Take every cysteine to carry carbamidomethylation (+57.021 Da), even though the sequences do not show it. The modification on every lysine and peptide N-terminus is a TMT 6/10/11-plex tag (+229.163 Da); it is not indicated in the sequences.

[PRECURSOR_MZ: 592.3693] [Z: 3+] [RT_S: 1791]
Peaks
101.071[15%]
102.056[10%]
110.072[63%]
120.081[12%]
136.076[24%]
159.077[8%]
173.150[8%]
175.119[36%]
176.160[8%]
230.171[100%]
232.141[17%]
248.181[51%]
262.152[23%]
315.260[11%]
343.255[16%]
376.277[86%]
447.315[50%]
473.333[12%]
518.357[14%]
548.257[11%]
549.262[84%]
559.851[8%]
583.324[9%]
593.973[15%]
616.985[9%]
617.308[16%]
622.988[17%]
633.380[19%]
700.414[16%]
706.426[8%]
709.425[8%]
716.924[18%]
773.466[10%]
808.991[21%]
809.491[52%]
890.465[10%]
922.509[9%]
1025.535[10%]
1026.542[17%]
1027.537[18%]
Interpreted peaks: 376.277 y1 +K | 716.924 y9 2+ | 343.255 b1 +I | 700.414 b9 2+ | 315.260 a1 | 473.333 a3 | 102.056 immonium E | 230.171 cleaved tag
Leading candidate: IGTSPLKEDK (weak)

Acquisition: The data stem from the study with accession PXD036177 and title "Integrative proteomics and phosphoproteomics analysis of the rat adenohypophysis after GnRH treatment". The material is from Rattus norvegicus. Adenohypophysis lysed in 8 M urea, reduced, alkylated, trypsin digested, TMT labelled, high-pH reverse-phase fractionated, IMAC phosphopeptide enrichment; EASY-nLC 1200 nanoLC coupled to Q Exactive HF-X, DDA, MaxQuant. Recorded for this sample: material: adenohypophysis; multiplexed conditions: negative control and GnRH (gonadorelin) treated. Enzyme: trypsin. How were the ions fragmented? By HCD.